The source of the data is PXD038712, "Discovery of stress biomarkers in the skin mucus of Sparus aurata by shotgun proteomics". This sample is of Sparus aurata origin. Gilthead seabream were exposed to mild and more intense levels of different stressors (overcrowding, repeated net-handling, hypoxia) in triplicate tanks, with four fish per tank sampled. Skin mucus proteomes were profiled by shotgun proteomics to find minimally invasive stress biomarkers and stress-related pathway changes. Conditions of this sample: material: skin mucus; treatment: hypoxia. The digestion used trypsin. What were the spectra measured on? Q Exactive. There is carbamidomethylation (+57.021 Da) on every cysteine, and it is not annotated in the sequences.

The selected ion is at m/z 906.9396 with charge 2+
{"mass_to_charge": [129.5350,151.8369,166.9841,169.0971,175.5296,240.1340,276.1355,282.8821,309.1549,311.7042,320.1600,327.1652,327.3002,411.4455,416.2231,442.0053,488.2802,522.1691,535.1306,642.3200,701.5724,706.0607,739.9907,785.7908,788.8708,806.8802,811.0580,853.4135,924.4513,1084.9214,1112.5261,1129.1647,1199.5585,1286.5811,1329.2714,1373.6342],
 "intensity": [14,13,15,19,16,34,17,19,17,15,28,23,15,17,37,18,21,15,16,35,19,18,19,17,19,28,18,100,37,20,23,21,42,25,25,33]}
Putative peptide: SLPAASSSSTAPNPEGPSR (0.99)
Modified residues: none | Calculated monoisotopic mass: 1811.8650 Da | Precursor error: -0.2 ppm | Matched intensity: 52% | Backbone bonds with an ion: 9 of 18 | Protein: Uncharacterized LOC115592155 (LOC115592155, A0A671VDG3) | Protein positions: 1240-1258 | Taxon: Sparus aurata
Peaks accounted for:
y8	853.4135
y12	1199.5585
y9	924.4513
y4	416.2231
y6	642.3200
int PAA	240.1340
y14	1373.6342
y17(2+)	806.8802
y13	1286.5811
y11	1112.5261
int PAAS	327.1652
int PA	169.0971
int PNP	309.1549